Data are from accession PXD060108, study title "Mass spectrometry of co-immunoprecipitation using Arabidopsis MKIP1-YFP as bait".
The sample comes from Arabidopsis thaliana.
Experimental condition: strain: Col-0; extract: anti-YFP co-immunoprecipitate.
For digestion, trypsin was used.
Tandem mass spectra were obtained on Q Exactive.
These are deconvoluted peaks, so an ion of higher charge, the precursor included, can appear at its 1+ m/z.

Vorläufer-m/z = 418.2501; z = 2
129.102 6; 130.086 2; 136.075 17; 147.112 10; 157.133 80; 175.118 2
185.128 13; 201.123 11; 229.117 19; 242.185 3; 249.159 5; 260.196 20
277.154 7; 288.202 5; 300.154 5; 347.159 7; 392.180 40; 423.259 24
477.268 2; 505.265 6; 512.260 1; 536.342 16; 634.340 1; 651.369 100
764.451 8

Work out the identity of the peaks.
y1 (147.11); y2 (260.20); y3 (423.26); y4 (536.34); y5 (651.37); y6 (764.45); b2 (185.13); b3 (300.15); y1-H2O (129.10); y1-NH3 (130.09); y2-H2O (242.19); y5-NH3 (634.34); a2 (157.13); int ID-CO (201.12); int ID (229.12); int IY-CO (249.16); int IY (277.15); int DIY (392.18); int IDIY (505.27); immonium Y (136.08)

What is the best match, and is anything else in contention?
AIDIYLK
Confidence: probable